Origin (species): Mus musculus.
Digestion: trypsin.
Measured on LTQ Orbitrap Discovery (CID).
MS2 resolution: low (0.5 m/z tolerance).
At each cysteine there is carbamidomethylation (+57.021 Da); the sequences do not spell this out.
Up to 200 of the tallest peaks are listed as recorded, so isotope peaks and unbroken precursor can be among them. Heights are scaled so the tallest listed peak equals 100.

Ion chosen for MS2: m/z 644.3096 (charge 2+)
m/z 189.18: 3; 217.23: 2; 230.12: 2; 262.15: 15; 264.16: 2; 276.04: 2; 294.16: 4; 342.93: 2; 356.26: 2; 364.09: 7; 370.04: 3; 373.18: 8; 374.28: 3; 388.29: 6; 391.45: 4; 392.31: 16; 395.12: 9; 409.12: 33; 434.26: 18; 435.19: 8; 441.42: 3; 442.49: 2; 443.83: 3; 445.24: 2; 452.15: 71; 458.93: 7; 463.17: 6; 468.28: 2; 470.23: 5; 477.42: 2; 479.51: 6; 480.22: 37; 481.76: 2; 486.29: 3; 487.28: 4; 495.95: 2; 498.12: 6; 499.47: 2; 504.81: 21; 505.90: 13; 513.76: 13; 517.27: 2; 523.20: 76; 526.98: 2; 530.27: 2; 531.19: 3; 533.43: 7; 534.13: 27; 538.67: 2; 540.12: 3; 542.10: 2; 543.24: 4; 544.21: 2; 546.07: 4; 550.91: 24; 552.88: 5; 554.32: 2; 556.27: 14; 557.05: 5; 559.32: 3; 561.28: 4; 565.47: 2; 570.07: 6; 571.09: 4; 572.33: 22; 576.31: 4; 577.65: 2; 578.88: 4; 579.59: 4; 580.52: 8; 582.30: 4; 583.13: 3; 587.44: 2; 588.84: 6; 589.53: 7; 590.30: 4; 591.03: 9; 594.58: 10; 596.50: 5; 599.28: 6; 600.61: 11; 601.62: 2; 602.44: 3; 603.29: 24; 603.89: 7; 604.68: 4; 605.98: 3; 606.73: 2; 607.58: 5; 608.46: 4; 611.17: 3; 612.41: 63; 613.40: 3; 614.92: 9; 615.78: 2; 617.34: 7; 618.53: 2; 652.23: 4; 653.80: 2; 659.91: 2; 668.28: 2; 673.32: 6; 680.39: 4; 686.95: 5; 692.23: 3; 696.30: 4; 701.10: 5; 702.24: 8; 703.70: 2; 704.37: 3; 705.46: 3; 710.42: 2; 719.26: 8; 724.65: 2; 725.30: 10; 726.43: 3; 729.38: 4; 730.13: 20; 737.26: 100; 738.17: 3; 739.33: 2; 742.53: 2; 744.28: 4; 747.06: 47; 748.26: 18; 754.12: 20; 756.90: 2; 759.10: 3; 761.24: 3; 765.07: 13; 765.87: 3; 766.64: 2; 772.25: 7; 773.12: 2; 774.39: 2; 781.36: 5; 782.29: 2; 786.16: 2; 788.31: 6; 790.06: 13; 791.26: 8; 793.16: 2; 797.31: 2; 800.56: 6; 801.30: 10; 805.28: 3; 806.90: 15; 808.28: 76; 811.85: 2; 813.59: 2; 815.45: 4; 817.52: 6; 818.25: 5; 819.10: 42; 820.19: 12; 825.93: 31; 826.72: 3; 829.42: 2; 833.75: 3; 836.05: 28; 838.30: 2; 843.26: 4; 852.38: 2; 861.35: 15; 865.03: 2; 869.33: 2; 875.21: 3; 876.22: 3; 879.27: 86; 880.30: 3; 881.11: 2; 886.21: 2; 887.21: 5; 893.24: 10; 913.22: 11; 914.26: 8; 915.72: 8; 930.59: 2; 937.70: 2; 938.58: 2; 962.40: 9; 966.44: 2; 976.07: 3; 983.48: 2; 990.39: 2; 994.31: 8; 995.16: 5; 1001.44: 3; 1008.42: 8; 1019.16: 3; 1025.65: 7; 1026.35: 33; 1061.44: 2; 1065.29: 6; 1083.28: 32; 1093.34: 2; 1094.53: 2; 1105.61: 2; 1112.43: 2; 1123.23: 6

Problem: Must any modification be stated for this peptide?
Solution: No, there is none to report.

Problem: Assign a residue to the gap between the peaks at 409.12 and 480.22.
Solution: A residue mass of 71.04, that of alanine (A), matches the observed gap of 71.10.

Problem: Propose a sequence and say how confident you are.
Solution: ELTYTEAAFDK
Match probability: 0.99

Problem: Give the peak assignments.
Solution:
262.15	y2
409.12	y3
480.22	y4
781.36	y7
523.20	y9 2+
737.26	b6
808.28	b7
879.27	b8
1026.35	b9
463.17	y4-NH3
534.13	y5-NH3
719.26	b6-H2O
861.35	b8-H2O
1008.42	b9-H2O
738.17	b6 13C
782.29	y7 13C
880.30	b8 13C

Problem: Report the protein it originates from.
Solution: Cytosolic phospholipase A2 epsilon (Pla2g4e, Q50L42), residues 830 to 840.

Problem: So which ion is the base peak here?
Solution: Peak at m/z 737.26, assigned b6: the first 6 residues (ELTYTE), charge 1+.

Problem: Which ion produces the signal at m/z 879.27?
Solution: That peak, m/z 879.27, is b8: the first 8 residues (ELTYTEAA), charge 1+.